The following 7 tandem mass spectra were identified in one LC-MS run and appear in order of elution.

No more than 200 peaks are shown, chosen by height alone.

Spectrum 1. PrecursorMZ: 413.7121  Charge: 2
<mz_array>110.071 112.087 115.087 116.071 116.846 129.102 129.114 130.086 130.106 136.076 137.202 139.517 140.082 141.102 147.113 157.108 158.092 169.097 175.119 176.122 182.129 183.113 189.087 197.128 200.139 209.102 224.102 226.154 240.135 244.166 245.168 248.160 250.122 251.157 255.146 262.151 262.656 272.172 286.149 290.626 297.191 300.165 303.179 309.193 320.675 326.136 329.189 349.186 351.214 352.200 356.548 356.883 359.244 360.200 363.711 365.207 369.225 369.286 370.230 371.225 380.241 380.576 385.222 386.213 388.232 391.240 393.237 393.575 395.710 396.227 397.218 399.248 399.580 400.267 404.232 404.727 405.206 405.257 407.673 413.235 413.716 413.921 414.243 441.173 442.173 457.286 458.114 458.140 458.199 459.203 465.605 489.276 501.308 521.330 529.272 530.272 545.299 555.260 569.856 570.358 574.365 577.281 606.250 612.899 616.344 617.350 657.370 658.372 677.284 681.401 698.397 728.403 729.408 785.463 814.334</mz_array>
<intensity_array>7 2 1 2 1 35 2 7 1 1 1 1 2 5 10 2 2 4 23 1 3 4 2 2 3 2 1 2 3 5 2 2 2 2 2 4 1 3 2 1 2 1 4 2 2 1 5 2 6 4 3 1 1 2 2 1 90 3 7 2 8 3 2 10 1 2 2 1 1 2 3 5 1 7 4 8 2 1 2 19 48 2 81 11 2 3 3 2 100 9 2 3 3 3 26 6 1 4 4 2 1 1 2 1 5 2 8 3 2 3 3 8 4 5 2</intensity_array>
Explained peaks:
112.087,immonium R-NH3
129.114,a1+
157.108,y1-H2O+
158.092,y1-NH3+
175.119,y1+
176.122,y1+ isotope
255.146,y2-NH3+
272.172,y2+
286.149,b2+
351.214,y3-H2O+
352.200,y3-NH3+
369.225,y3+
370.230,y3+ isotope
441.173,b4-NH3+
442.173,b4-NH3+ isotope
458.199,b4+
459.203,b4+ isotope
Putative peptide: REGDPPR (firm)

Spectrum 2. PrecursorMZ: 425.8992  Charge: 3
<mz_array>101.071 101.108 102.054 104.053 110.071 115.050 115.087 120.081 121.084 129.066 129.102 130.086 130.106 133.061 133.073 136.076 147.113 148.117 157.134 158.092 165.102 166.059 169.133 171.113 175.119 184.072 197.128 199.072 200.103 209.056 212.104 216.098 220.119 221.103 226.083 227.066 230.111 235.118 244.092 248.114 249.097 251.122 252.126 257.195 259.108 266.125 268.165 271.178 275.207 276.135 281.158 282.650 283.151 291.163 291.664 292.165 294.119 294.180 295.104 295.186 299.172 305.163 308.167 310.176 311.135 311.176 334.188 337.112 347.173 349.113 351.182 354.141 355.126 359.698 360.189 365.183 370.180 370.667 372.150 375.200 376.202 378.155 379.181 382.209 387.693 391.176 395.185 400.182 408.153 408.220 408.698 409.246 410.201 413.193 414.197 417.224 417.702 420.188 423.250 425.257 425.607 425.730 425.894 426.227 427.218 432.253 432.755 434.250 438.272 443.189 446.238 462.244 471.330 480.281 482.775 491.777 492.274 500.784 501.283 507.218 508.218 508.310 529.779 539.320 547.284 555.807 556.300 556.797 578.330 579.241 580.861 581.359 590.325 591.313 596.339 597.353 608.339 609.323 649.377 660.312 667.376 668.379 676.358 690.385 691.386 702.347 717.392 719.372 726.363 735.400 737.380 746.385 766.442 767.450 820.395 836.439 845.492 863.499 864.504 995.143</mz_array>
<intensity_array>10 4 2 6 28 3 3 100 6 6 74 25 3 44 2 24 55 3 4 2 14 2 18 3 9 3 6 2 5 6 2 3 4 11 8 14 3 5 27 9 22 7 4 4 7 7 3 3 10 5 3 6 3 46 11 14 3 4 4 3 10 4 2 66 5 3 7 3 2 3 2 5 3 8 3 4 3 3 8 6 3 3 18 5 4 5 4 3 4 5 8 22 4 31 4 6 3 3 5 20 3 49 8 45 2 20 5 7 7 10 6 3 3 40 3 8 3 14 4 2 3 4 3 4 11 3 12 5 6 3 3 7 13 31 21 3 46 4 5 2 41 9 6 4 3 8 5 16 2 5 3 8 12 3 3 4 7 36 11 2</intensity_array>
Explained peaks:
101.071,immonium Q
101.108,immonium K
110.071,immonium H
120.081,immonium F
121.084,immonium F isotope
129.066,internal AG
129.102,y1-H2O+
130.086,y1-NH3+
130.106,y1-H2O+ isotope
136.076,immonium Y
147.113,y1+
148.117,y1+ isotope
169.133,internal PV-CO
171.113,internal VA
197.128,internal PV
212.104,internal AGT-H2O
230.111,internal AGT
235.118,internal HP
257.195,y2-H2O+
259.108,b2-NH3+
266.125,internal QH
268.165,internal PVA
275.207,y2+
276.135,b2+
292.165,internal YK
305.163,b5++
334.188,y6++
360.189,b7-H2O++
395.185,b3-H2O+
413.193,b3+
414.197,b3+ isotope
423.250,y8-H2O++
432.253,y8++
432.755,y8++ isotope
438.272,y3+
462.244,internal QHPV
491.777,y9-H2O++
492.274,y9-H2O++ isotope
500.784,y9++
501.283,y9++ isotope
539.320,y4+
555.807,y10-H2O++
556.300,y10-NH3++
556.797,y10-NH3++ isotope
578.330,y5-H2O+
591.313,b5-H2O+
596.339,y5+
609.323,b5+
649.377,y6-H2O+
667.376,y6+
668.379,y6+ isotope
719.372,b7-H2O+
737.380,b7+
766.442,y7+
767.450,y7+ isotope
845.492,y8-H2O+
863.499,y8+
864.504,y8+ isotope
Putative peptide: FQHPVAGTYKK (firm)
Likely interfering peptide: DQQAVYK/2 at m/z 426.22, with b2+ 244.092, y2+ 310.176, b3+ 372.150, y3+ 409.246, b4+ 443.189, y4+ 480.281, y5+ 608.339

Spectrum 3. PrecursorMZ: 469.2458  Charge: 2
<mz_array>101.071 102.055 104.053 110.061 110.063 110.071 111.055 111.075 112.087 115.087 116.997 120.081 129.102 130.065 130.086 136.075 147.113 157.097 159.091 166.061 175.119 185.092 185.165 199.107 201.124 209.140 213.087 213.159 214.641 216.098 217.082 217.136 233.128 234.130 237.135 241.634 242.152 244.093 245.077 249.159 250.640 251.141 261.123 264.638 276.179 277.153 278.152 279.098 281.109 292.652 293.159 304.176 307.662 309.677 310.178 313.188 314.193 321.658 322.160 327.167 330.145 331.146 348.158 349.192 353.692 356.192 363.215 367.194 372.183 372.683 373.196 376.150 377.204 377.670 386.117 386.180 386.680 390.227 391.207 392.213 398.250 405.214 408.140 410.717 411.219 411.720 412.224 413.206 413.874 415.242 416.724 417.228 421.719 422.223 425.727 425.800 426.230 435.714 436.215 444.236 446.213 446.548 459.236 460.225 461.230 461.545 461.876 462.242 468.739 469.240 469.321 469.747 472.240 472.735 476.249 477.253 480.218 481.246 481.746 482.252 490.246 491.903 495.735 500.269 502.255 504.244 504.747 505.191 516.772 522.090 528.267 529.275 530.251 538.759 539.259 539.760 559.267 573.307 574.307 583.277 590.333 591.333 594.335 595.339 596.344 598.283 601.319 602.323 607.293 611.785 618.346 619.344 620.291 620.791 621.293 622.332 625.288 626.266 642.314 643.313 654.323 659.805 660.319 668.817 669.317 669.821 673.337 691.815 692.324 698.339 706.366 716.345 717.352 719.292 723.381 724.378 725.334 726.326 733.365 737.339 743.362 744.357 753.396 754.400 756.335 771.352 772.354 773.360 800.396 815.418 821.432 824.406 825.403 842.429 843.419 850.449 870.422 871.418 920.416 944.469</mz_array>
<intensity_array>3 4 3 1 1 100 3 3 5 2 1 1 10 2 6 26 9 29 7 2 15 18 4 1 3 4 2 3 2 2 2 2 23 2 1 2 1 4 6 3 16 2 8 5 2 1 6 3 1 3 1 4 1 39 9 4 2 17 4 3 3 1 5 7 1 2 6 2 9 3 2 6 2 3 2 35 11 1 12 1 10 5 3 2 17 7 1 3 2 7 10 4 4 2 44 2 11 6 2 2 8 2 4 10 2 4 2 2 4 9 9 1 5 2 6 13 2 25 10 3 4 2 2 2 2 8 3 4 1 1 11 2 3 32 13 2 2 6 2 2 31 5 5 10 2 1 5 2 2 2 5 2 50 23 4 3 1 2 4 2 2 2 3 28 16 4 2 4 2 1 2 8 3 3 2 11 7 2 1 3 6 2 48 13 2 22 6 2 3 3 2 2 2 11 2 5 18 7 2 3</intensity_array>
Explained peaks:
101.071,immonium Q
104.053,immonium M
129.102,y1-H2O+
130.086,y1-NH3+
136.075,immonium Y
147.113,y1+
157.097,a2+
185.092,b2+
261.123,y2-NH3+
278.152,y2+
313.188,internal LQA
314.193,internal LQA isotope
330.145,b3-H2O+
331.146,internal QAM
348.158,b3+
349.192,y3+
377.204,y6++
405.214,internal YLQ
425.727,y7++
426.230,y7++ isotope
459.236,y4-H2O+
460.225,y4-NH3+
461.230,y4-NH3+ isotope
476.249,internal YLQA
477.253,y4+
573.307,y5-NH3+
574.307,y5-NH3+ isotope
590.333,y5+
591.333,y5+ isotope
753.396,y6+
754.400,y6+ isotope
850.449,y7+
Putative peptide: SPYLQAMK (firm)
Likely interfering peptide: RFSHNEVHPYDEVDWTRR/5 at m/z 469.43, with y1+ 175.119, b2+ 304.176, b3+ 391.207, b4+ 528.267, y4+ 618.346, b5+ 642.314, b6+ 771.352, b7+ 870.422

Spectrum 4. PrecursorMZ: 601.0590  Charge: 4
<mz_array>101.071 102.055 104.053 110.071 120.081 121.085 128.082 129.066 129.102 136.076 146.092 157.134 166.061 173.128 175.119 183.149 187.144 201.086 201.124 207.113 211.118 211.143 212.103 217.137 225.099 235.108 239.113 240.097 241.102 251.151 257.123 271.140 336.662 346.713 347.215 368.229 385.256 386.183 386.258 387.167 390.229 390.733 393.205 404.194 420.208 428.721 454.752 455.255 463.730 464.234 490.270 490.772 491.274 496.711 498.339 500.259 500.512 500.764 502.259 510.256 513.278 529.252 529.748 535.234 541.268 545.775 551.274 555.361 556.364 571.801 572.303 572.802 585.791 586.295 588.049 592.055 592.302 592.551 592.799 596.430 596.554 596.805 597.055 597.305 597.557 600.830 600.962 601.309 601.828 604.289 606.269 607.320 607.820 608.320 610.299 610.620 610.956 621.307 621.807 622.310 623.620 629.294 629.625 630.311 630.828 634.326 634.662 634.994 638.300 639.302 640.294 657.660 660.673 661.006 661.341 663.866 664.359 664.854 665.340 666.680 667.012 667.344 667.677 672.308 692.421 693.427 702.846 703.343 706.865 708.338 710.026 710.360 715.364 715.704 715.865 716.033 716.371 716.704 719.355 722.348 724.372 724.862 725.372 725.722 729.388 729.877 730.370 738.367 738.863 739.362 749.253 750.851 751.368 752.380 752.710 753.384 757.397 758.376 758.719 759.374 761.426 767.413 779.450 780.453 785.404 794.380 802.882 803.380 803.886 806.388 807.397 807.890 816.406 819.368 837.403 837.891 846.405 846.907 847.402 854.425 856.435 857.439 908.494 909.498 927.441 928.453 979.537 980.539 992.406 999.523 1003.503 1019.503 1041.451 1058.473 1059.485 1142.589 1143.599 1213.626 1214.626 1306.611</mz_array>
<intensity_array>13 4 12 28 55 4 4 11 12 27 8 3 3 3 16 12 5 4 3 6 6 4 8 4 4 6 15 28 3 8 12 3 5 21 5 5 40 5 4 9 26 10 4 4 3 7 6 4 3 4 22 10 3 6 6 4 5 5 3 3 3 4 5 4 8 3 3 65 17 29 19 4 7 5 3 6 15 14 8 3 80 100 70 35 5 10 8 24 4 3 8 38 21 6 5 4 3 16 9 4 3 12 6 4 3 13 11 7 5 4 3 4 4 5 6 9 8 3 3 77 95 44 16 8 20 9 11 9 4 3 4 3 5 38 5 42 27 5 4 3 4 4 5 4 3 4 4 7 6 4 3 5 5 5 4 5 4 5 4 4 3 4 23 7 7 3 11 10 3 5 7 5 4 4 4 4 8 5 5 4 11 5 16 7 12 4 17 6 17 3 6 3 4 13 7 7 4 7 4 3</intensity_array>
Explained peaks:
101.071,a1+
102.055,immonium E
104.053,immonium M
110.071,immonium H
120.081,immonium F
121.085,immonium F isotope
136.076,immonium Y
175.119,y1+
183.149,internal IP-CO
201.086,internal AE
207.113,internal AY-CO
211.143,internal IP
225.099,internal SH
235.108,internal AY
239.113,b2-H2O+
240.097,b2-NH3+
241.102,b2-NH3+ isotope
257.123,b2+
346.713,y6++
347.215,y6++ isotope
368.229,y3-NH3+
385.256,y3+
386.183,b3-H2O+
386.258,y3+ isotope
387.167,b3-NH3+
390.229,y7++
390.733,y7++ isotope
404.194,b3+
454.752,y8++
455.255,y8++ isotope
463.730,b8-H2O++
490.270,y9++
490.772,y9++ isotope
491.274,y9++ 2nd isotope
498.339,y4+
500.259,y18++++
500.512,y18++++ isotope
500.764,y18++++ 2nd isotope
529.252,b9-H2O++
529.748,b9-H2O++ isotope
555.361,y5+
556.364,y5+ isotope
571.801,y10++
572.303,y10++ isotope
572.802,y10++ 2nd isotope
585.791,b10-H2O++
586.295,b10-H2O++ isotope
596.554,parent-H2O++++
596.805,parent-NH3++++
597.055,parent-NH3++++ isotope
597.305,parent-NH3++++ 2nd isotope
597.557,parent-NH3++++ 3rd isotope
607.320,y11++
607.820,y11++ isotope
608.320,y11++ 2nd isotope
621.307,b11-H2O++
621.807,b11-H2O++ isotope
622.310,b11-H2O++ 2nd isotope
630.311,b11++
634.326,y17+++
634.662,y17+++ isotope
634.994,y17+++ 2nd isotope
663.866,y12++
666.680,y18+++
667.012,y18+++ isotope
667.344,y18+++ 2nd isotope
667.677,y18+++ 3rd isotope
672.308,internal PGRTEM
692.421,y6+
693.427,y6+ isotope
702.846,b12-H2O++
703.343,b12-H2O++ isotope
715.704,y19+++
716.033,y19+++ isotope
716.371,y19+++ 2nd isotope
716.704,y19+++ 3rd isotope
729.388,y13++
738.367,b13-H2O++
738.863,b13-H2O++ isotope
739.362,b13-H2O++ 2nd isotope
758.376,y20+++
779.450,y7+
780.453,y7+ isotope
802.882,b14-H2O++
803.380,b14-H2O++ isotope
803.886,b14-H2O++ 2nd isotope
846.405,b15-H2O++
846.907,b15-H2O++ isotope
847.402,b15-H2O++ 2nd isotope
908.494,y8+
909.498,y8+ isotope
927.441,b8-NH3+
979.537,y9+
980.539,y9+ isotope
999.523,y18++
1058.473,b9-NH3+
1059.485,b9-NH3+ isotope
1142.589,y10+
1143.599,y10+ isotope
1213.626,y11+
1214.626,y11+ isotope
Putative peptide: QQFPGRTEMIAYAESHGIPIR (firm)
Likely interfering peptide: IHPFYDALTKNYMSLADGSEK/4 at m/z 600.79, with b2+ 251.151, y4+ 420.208, y5+ 535.234, y6+ 606.269, y7+ 719.355, y8+ 806.388

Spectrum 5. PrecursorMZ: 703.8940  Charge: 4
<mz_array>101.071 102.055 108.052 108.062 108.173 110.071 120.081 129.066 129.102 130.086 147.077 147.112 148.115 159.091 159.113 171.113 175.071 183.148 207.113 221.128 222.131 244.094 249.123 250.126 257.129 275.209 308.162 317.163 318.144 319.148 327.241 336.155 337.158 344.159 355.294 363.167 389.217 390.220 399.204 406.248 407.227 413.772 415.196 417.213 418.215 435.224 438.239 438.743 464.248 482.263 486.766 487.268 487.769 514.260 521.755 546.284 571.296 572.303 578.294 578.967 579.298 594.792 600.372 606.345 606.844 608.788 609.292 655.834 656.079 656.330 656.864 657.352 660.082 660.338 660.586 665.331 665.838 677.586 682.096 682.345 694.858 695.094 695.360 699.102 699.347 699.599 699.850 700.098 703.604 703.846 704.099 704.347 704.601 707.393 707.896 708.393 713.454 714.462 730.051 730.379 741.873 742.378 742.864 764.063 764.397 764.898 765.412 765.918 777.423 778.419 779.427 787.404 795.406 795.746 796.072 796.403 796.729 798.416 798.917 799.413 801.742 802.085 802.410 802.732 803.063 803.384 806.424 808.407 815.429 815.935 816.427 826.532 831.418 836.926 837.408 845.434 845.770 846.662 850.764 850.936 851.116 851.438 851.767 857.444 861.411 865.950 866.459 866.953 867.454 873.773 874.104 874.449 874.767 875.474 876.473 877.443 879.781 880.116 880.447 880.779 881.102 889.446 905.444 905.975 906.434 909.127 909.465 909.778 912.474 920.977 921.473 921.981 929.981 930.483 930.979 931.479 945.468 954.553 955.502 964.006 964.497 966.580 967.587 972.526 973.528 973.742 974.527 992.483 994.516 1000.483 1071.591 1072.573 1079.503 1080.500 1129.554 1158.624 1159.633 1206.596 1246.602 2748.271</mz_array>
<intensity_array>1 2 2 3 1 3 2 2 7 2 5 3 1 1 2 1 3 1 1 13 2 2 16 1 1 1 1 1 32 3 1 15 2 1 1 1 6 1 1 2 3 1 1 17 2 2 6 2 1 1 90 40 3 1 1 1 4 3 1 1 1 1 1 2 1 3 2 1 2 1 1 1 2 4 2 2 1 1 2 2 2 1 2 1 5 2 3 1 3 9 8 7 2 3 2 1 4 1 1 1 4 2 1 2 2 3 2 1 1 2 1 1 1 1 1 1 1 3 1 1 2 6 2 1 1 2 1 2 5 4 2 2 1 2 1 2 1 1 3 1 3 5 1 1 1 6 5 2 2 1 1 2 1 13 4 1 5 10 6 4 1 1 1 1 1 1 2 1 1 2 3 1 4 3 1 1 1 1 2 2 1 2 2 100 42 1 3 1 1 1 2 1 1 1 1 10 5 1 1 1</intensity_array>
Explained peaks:
101.071,immonium Q
102.055,immonium E
413.772,b8++
600.372,b6+
606.345,y11++
606.844,y11++ isotope
656.864,y12++
707.393,y13++
707.896,y13++ isotope
708.393,y13++ 2nd isotope
713.454,b7+
714.462,b7+ isotope
764.898,y14++
806.424,y15-H2O++
815.429,y15++
815.935,y15++ isotope
826.532,b8+
857.444,y16-NH3++
865.950,y16++
866.459,y16++ isotope
866.953,y16++ 2nd isotope
867.454,y16++ 3rd isotope
920.977,y17-H2O++
921.473,y17-NH3++
921.981,y17-NH3++ isotope
929.981,y17++
930.483,y17++ isotope
930.979,y17++ 2nd isotope
931.479,y17++ 3rd isotope
Putative peptide: KGLTSILLQQTTDTTGIIRPLGENSR (good)
Likely interfering peptide: TFSVPPGFQSALR/2 at m/z 703.88, with b2+ 249.123, b3+ 336.155, b4+ 435.224, y7+ 778.419, y8+ 875.474, y9+ 972.526, y10+ 1071.591, y11+ 1158.624

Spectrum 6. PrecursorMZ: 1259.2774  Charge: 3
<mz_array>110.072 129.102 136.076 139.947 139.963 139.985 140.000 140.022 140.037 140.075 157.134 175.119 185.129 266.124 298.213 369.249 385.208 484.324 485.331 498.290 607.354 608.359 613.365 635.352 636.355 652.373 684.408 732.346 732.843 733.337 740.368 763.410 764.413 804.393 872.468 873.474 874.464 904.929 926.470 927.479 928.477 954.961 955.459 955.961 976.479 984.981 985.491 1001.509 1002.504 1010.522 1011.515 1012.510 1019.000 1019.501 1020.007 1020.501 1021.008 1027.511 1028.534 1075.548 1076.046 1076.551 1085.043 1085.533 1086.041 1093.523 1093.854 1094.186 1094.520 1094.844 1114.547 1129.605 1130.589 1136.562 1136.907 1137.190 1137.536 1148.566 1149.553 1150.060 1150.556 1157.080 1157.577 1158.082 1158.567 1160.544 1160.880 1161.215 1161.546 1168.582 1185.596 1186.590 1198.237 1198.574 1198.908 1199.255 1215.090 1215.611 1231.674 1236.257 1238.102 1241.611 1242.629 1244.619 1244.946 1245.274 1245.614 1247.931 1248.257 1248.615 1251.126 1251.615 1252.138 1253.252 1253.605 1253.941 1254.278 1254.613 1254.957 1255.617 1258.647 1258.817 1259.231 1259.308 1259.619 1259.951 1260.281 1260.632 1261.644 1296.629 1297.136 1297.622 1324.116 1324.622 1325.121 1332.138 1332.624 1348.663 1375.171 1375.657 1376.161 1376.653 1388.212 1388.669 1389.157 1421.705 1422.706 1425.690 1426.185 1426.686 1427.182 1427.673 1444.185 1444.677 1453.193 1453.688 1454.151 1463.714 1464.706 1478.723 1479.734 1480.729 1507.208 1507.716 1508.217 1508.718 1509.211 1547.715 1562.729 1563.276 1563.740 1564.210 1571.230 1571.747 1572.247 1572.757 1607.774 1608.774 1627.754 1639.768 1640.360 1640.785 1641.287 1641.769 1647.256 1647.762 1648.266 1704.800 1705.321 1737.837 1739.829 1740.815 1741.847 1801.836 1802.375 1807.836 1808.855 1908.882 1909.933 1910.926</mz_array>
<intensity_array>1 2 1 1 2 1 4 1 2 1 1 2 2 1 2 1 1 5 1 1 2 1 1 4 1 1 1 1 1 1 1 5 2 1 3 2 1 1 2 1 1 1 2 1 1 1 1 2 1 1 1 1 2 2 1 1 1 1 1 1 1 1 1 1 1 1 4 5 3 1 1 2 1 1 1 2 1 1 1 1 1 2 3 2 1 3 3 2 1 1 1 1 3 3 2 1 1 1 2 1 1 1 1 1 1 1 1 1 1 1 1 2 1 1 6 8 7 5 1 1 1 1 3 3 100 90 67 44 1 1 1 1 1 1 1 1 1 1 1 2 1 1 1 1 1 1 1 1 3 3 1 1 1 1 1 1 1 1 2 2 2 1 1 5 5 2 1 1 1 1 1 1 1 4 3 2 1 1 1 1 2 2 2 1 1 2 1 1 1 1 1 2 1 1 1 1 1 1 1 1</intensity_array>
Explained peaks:
110.072,immonium H
136.076,immonium Y
157.134,a2+
175.119,y1+
185.129,b2+
266.124,internal HQ
298.213,b3+
369.249,b4+
484.324,y4+
485.331,y4+ isotope
498.290,b5+
607.354,a6+
608.359,a6+ isotope
613.365,y5+
635.352,b6+
636.355,b6+ isotope
684.408,y6+
732.346,b13++
732.843,b13++ isotope
763.410,b7+
764.413,b7+ isotope
804.393,y14++
872.468,y8+
873.474,y8+ isotope
926.470,b8+
927.479,b8+ isotope
928.477,b8+ 2nd isotope
954.961,y17++
955.459,y17++ isotope
955.961,y17++ 2nd isotope
976.479,b17-NH3++
984.981,b17++
985.491,b17++ isotope
1001.509,y9+
1002.504,y9+ isotope
1011.515,b18-H2O++
1019.000,y18++
1019.501,y18++ isotope
1020.007,y18++ 2nd isotope
1020.501,y18++ 3rd isotope
1027.511,b9+
1075.548,y19++
1076.046,y19++ isotope
1076.551,y19++ 2nd isotope
1085.043,b19++
1114.547,b10+
1129.605,y10+
1148.566,y20-NH3++
1149.553,b20++
1150.060,b20++ isotope
1150.556,b20++ 2nd isotope
1157.080,y20++
1157.577,y20++ isotope
1158.082,y20++ 2nd isotope
1168.582,b11-NH3+
1185.596,b11+
1186.590,b11+ isotope
1241.611,y11-NH3+
1253.252,parent-H2O+++
1253.605,parent-NH3+++
1253.941,parent-NH3+++ isotope
1254.278,parent-NH3+++ 2nd isotope
1254.613,parent-NH3+++ 3rd isotope
1324.116,b23++
1324.622,b23++ isotope
1325.121,b23++ 2nd isotope
1348.663,b12+
1375.171,y24++
1421.705,y12+
1422.706,y12+ isotope
1425.690,y25++
1444.185,b25-NH3++
1444.677,b25-NH3++ isotope
1478.723,y13+
1479.734,y13+ isotope
1480.729,y13+ 2nd isotope
1507.208,y26++
1507.716,y26++ isotope
1508.217,y26++ 2nd isotope
1508.718,y26++ 3rd isotope
1562.729,y27-NH3++
1571.230,y27++
1607.774,y14+
1608.774,y14+ isotope
1639.768,y28++
1739.829,b15+
1807.836,y16+
1908.882,y17+
Putative peptide: ALLAEHQYTSAYDYLKTAEEGYEKEGMAEPLVR (firm)

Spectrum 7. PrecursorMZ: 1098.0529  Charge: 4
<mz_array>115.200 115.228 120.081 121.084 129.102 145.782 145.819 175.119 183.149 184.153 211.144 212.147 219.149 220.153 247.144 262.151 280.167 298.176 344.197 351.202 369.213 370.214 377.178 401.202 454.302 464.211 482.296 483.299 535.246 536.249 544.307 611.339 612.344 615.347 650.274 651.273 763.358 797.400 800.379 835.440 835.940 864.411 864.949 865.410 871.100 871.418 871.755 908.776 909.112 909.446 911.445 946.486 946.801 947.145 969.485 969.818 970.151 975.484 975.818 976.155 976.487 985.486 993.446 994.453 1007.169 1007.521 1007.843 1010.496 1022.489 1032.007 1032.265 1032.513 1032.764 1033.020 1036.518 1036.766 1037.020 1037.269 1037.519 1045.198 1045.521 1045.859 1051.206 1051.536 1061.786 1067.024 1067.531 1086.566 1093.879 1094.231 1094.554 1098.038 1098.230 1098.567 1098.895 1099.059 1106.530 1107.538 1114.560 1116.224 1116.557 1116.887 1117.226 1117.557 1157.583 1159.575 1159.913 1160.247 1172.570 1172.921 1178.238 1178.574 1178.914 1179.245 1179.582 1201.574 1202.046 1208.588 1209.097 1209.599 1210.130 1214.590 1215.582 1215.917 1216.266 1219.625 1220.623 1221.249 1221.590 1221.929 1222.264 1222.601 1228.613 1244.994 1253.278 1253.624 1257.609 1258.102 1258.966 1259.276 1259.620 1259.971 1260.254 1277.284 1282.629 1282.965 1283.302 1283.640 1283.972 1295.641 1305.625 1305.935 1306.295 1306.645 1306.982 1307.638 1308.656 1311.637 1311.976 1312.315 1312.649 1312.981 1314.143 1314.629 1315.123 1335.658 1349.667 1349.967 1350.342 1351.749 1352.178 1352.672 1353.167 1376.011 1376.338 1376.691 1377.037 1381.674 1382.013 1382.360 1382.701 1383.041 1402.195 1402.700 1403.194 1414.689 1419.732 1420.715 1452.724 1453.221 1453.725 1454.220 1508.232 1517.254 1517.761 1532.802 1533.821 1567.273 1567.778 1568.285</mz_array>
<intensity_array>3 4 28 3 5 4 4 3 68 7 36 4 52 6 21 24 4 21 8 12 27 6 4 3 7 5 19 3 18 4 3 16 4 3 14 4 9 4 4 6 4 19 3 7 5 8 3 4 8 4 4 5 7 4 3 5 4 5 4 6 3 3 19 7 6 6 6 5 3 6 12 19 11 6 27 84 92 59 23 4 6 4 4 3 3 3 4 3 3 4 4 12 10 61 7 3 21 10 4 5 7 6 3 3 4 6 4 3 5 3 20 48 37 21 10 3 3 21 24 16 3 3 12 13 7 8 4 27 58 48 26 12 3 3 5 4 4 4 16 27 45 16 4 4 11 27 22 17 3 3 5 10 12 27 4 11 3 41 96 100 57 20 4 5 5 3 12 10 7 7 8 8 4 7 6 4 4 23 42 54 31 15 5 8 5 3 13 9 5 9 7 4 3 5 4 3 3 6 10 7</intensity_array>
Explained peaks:
120.081,immonium F
121.084,immonium F isotope
175.119,y1+
219.149,a2+
220.153,a2+ isotope
247.144,b2+
262.151,y2+
280.167,internal PIS-H2O
298.176,internal PIS
344.197,b3+
369.213,internal PISA
370.214,internal PISA isotope
377.178,y3+
401.202,internal SAIE
464.211,y4+
482.296,internal PISAI
483.299,internal PISAI isotope
535.246,y5+
536.249,y5+ isotope
544.307,b5+
611.339,internal PISAIE
612.344,internal PISAIE isotope
615.347,b6+
650.274,y6+
651.273,y6+ isotope
763.358,y7+
835.440,y15++
835.940,y15++ isotope
864.411,y8+
865.410,y8+ isotope
985.486,y18++
993.446,y9+
994.453,y9+ isotope
1036.518,y38++++
1036.766,y38++++ isotope
1037.020,y38++++ 2nd isotope
1037.269,y38++++ 3rd isotope
1067.024,y19++
1067.531,y19++ isotope
1106.530,y10+
1107.538,y10+ isotope
1116.224,y30+++
1116.557,y30+++ isotope
1116.887,y30+++ 2nd isotope
1117.226,y30+++ 3rd isotope
1157.583,b11+
1178.238,y32+++
1178.574,y32+++ isotope
1178.914,y32+++ 2nd isotope
1179.245,y32+++ 3rd isotope
1208.588,y21++
1209.097,y21++ isotope
1209.599,y21++ 2nd isotope
1219.625,y11+
1220.623,y11+ isotope
1221.249,y33+++
1221.590,y33+++ isotope
1221.929,y33+++ 2nd isotope
1222.264,y33+++ 3rd isotope
1282.629,y35+++
1282.965,y35+++ isotope
1283.302,y35+++ 2nd isotope
1283.640,y35+++ 3rd isotope
1311.637,y36+++
1311.976,y36+++ isotope
1312.315,y36+++ 2nd isotope
1312.649,y36+++ 3rd isotope
1376.691,b38+++
1377.037,b38+++ isotope
1381.674,y38+++
1382.013,y38+++ isotope
1382.360,y38+++ 2nd isotope
1382.701,y38+++ 3rd isotope
1402.195,y25++
1402.700,y25++ isotope
1403.194,y25++ 2nd isotope
1419.732,y13+
1452.724,y26++
1453.221,y26++ isotope
1453.725,y26++ 2nd isotope
1454.220,y26++ 3rd isotope
1508.232,y27-NH3++
1532.802,y14+
1567.273,y28++
1567.778,y28++ isotope
1568.285,y28++ 2nd isotope
Putative peptide: FVPISAIEGENVTQTTGKTPWYQGDHLLSILETLDASDSR (firm)

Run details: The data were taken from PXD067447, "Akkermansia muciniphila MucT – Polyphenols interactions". Species: Akkermansia muciniphila ATCC BAA-835. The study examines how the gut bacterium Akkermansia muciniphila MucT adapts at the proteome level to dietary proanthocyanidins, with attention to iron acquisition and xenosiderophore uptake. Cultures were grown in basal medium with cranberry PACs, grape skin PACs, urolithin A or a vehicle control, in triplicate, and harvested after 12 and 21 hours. Sample conditions: strain: MucT (ATCC BAA-835); material: cells; medium: basal medium; treatment: vehicle control; time: 21 h. Cleavage enzyme: trypsin. MS instrument: Orbitrap Exploris 480 | fragmentation: HCD.